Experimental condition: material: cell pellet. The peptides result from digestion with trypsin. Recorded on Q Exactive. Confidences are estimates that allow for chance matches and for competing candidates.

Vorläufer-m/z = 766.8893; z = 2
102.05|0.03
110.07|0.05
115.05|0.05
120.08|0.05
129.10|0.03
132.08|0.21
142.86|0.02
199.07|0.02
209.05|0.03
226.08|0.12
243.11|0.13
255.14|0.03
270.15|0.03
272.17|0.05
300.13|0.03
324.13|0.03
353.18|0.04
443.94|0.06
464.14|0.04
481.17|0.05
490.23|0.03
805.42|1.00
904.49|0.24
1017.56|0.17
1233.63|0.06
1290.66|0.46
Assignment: NQGSELVPATTYPR
Certainty: probable
Modifications: none | Chemical formula: C66H105N19O23 | Mass error: +0.6 ppm | Share of listed intensity explained: 76% | From protein: YbbR-like domain-containing protein (FUT82_13525, A0A0B7GU25) | Residues: 49-62 | Neutral mass: 1531.764 Da
Fragment matches: immonium E (102.05), b2-NH3 (226.08), b2 (243.11), y2-NH3 (255.14), y2 (272.17), b3 (300.13), y7 (805.42), y8 (904.49), y9 (1017.56), y11 (1233.63), y12 (1290.66)